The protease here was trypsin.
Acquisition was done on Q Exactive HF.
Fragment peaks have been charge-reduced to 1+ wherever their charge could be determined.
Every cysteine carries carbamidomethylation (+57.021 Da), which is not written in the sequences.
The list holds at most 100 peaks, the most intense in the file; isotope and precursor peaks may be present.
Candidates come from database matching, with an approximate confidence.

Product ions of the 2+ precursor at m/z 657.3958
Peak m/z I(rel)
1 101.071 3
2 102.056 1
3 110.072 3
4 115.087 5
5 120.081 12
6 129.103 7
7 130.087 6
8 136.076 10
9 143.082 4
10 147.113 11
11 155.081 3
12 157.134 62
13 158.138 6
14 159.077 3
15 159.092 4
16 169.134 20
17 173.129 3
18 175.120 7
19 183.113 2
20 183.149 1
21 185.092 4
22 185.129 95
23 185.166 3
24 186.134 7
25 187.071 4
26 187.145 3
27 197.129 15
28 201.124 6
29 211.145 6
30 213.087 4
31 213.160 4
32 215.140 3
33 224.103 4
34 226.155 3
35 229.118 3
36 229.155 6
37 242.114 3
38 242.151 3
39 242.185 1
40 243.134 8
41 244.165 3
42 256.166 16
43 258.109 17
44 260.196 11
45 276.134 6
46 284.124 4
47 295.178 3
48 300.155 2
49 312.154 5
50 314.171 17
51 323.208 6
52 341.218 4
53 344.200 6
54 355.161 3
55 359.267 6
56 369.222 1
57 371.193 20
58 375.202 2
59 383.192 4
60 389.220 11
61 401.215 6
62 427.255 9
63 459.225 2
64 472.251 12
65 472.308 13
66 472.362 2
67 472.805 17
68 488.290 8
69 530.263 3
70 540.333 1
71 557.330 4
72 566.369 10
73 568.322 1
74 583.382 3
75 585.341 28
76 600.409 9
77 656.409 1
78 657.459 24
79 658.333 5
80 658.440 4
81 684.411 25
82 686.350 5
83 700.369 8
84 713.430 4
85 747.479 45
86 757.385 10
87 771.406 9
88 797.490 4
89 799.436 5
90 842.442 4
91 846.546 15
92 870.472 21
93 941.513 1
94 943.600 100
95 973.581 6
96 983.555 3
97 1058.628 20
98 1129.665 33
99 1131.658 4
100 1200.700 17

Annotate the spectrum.
147.113 → y1+ +K
260.196 → y2+ +L
359.267 → y3+ +V
600.409 → y5+ +QL
747.479 → y6+ +F
846.546 → y7+ +V
943.600 → y8+ +P
472.308 → y8++
1058.628 → y9+ +D
1129.665 → y10+ +A
1200.700 → y11+ +A
185.129 → b2+ +IA
256.166 → b3+ +A
371.193 → b4+ +D
842.442 → b8+
129.103 → y1-H2O+
130.087 → y1-NH3+
242.185 → y2-H2O+
583.382 → y5-NH3+
157.134 → a2+
115.087 → int. AA-CO
143.082 → int. AA
159.077 → int. AD-CO
169.134 → int. PV-CO
185.092 → int. DP-CO
185.166 → int. LV-CO
187.071 → int. AD
197.129 → int. PV
213.087 → int. DP
213.160 → int. LV
242.151 → int. QL
258.109 → int. AAD
276.134 → int. FQ
284.124 → int. ADP
312.154 → int. DPV
341.218 → int. QLV
344.200 → int. PVF
355.161 → int. AADP
375.202 → int. VFQ
383.192 → int. ADPV
389.220 → int. FQL
459.225 → int. DPVF
488.290 → int. VFQL
585.341 → int. PVFQL
684.411 → int. PVFQLV
101.071 → imm Q
120.081 → imm F
158.138 → a2+ isotope
186.134 → b2+ isotope

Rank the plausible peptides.
IAADPVFQLVLK [very strong, 99%]

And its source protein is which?
Citrate synthase (SMACR_05990, A0A8S8ZT26), residues 374 to 385.

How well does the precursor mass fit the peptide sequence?
Computed m/z 657.3950, giving +1.2 ppm error.

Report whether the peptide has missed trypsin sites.
The peptide contains none.

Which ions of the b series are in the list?
b2, b3, b4 and b8.